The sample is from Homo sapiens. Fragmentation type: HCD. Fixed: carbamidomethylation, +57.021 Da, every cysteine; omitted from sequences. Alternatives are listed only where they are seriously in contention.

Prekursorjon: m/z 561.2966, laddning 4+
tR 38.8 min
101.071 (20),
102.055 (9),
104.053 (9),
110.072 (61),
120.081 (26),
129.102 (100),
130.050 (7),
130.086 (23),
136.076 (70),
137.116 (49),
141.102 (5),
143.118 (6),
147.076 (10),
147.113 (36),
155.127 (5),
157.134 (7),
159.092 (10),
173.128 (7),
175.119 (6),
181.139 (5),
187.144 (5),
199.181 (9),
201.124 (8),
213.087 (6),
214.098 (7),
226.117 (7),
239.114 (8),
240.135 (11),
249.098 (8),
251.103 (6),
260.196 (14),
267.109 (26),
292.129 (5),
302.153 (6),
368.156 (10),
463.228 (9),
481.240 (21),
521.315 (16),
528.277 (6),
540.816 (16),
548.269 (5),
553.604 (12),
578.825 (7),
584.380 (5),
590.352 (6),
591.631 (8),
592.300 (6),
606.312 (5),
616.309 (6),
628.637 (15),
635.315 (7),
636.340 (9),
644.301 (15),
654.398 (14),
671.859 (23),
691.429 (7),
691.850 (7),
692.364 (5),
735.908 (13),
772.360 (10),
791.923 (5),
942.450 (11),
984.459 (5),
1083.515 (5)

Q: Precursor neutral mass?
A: Subtract 1.00728 from the m/z and multiply the result by 4: 2241.157 Da.

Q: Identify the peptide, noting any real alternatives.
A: HETLYQKADDGRPFPQVIK
Chance of being right: 99%

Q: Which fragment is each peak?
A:
101.071	Q immonium
102.055	E immonium
110.072	H immonium
120.081	F immonium
129.102	y1-H2O
130.086	y1-NH3
136.076	Y immonium
147.113	y1
226.117	internal PQ
239.114	a2
249.098	b2-H2O
260.196	y2
267.109	b2
292.129	internal YQ
368.156	b3
463.228	b4-H2O
481.240	b4
521.315	y9++
553.604	b14+++
578.825	y10++
584.380	y5
616.309	a5
628.637	b16+++
636.340	y11++
644.301	b5
671.859	y12++
735.908	y13++
772.360	b6
942.450	b16++

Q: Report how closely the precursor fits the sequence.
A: m/z calculated: 561.2958. Resulting error: +1.4 ppm.

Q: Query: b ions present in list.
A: b2, b3, b4, b5, b6, b14 and b16.

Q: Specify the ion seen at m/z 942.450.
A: The ion b16++ accounts for m/z 942.450: the first 16 residues (HETLYQKADDGRPFPQ), charge 2+.

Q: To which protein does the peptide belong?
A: Fructose-bisphosphate aldolase A (ALDOA, P04075), residues 81 to 99.